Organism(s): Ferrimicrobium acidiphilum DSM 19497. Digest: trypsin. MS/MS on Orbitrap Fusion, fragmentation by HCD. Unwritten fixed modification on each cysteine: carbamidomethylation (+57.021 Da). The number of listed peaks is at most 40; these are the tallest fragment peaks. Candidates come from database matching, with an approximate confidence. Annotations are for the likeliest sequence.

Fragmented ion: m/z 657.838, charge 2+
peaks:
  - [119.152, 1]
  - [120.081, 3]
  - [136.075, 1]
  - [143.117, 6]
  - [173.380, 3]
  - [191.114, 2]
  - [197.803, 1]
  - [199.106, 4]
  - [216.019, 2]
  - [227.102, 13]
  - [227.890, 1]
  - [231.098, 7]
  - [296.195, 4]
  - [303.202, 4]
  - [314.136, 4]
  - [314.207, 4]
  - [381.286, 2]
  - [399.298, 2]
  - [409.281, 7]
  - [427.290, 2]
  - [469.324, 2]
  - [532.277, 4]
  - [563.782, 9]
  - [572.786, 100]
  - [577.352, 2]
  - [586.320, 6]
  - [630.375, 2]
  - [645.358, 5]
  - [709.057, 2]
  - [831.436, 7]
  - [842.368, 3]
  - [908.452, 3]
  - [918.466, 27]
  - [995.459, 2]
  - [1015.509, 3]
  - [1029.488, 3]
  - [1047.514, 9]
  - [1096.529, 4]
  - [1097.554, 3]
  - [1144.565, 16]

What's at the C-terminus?
It is lysine (K).

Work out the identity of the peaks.
y3 at 303.20, y5 at 532.28, y6 at 645.36, y7 at 831.44, y8 at 918.47, y9 at 1047.51, y10 at 1144.57, y10^2 at 572.79, y10-H2O^2 at 563.78, b9-NH3 at 995.46, a2 at 143.12, int(PE-CO) at 199.11, int(PE) at 227.10, int(PES) at 314.14

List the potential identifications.
GIPESWLNDGVK (0.99)

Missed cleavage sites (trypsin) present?
Zero missed sites.